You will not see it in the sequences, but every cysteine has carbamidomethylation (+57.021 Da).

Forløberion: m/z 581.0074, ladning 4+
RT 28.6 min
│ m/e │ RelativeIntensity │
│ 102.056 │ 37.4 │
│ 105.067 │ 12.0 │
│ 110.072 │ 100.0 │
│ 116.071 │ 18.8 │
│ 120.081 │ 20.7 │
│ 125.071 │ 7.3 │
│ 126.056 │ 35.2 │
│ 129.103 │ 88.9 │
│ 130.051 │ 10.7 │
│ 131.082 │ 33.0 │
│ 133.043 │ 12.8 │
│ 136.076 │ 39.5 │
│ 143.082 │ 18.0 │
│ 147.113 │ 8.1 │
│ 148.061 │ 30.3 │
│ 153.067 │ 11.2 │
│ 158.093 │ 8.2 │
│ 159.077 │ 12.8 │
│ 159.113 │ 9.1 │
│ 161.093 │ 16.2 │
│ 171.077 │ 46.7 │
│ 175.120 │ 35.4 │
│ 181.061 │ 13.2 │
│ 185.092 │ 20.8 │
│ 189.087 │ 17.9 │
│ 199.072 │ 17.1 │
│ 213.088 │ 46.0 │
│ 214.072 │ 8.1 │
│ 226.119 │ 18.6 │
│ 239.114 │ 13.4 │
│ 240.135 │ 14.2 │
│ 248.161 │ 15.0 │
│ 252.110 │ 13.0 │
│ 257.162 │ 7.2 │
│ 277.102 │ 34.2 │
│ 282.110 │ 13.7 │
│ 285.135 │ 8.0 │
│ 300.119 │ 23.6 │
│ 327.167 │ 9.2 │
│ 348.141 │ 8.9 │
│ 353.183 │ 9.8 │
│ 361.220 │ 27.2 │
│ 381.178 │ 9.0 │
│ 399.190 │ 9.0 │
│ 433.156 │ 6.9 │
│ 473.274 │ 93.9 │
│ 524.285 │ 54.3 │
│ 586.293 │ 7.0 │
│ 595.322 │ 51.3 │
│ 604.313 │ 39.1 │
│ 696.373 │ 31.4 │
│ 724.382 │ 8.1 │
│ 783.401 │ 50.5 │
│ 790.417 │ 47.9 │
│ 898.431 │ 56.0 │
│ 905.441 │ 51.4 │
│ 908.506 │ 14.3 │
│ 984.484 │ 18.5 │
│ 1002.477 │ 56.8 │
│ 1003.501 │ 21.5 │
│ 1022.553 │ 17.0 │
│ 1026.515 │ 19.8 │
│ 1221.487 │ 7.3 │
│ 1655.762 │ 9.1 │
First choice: ESTSCTHFESEKDSTAYSVR
Confidence: strong
Formula: C95H145N27O39S | Monoisotopic mass: 2319.9914 Da | Backbone bonds with an ion: 9 of 19 | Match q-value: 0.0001 | From protein: TFIIB-type zinc ribbon-containing protein (HMPREF9195_02069, A0AA87NPD7) | Location: 297-316
Assignments:
175.120 y1
361.220 y3
524.285 y4
595.322 y5
696.373 y6
783.401 y7
898.431 y8
1026.515 y9
1655.762 y14
158.093 y1-17
257.162 y2-17
199.072 b2-18
300.119 b3-18
102.056 a1
189.087 a2
110.072 Imm-H
120.081 Imm-F
133.043 Imm-C(cam)
136.076 Imm-Y

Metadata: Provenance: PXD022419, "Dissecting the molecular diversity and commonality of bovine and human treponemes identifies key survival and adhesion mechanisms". Sample conditions: organism: Treponema sp. T19; material: cell pellet. The enzyme used for digestion was trypsin. Instrument used: Q Exactive.